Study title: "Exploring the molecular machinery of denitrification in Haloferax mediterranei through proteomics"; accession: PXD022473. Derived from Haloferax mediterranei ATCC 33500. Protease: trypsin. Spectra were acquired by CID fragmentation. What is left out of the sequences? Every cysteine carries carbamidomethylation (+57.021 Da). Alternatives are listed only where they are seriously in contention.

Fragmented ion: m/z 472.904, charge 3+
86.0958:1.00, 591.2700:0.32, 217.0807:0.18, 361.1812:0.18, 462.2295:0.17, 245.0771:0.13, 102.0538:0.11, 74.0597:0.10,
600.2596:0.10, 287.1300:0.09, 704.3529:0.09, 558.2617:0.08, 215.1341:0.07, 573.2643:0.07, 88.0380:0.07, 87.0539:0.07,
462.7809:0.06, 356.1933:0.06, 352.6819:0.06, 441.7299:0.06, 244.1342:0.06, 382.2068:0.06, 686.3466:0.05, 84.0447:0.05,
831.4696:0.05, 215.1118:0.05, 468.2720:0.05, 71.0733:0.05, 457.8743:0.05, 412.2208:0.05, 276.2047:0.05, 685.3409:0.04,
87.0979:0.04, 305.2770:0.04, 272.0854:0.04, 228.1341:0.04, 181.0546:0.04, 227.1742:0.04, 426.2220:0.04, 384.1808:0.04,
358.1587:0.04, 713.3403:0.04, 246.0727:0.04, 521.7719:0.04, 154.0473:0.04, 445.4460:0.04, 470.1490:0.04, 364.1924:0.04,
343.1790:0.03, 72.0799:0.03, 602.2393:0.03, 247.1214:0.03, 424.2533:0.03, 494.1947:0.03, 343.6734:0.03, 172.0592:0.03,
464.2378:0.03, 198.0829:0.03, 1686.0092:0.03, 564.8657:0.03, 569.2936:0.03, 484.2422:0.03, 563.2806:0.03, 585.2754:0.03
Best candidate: DEIQNLIETGER 0.99
Theoretical neutral mass: 1415.6892 Da | Intensity explained: 65% | Bond coverage: 7 of 11 | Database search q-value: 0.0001 | Neutral mass: 1415.690 Da
Ion assignments:
ion	m/z
y3	361.1812
y4	462.2295
y5	591.2700
y6	704.3529
y6++	352.6819
b2	245.0771
b3	358.1587
b5	600.2596
b6	713.3403
y2-NH3	287.1300
y5-H2O	573.2643
y6-H2O	686.3466
y6-H2O++	343.6734
a1	88.0380
a2	217.0807
int(LI)	227.1742
int(NL)	228.1341
int(IQN)	356.1933
T immonium	74.0597
E-H2O immonium	84.0447
L/I immonium	86.0958
N immonium	87.0539
E immonium	102.0538
L/I immonium isotope	87.0979